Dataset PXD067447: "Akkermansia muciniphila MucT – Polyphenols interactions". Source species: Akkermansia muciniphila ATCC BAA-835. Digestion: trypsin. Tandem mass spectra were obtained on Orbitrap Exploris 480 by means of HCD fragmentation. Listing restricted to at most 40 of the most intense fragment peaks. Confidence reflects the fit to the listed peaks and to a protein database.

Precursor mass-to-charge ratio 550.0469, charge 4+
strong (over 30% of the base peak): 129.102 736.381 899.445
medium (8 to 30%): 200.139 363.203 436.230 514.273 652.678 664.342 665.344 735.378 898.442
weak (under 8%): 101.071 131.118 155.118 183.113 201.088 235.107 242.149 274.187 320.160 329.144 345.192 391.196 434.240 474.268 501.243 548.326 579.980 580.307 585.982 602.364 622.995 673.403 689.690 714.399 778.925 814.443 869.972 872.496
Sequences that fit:
  LQAEQAEADKQIAQAKAEVR - 90%
Calculated mass: 2196.1499 Da; Intensity explained: 12%; Protein: Flotillin-like protein FloA (floA, B2UQ16); Precursor neutral mass: 2196.158 Da
Fragment assignments: 101.071 Q immonium, 242.149 b(2), 274.187 y(2), 474.268 y(4), 585.982 y(16)+++, 602.364 y(5), 652.678 y(18)+++, 673.403 y(6), 714.399 y(13)++, 778.925 y(14)++, 814.443 y(15)++, 872.496 y(8)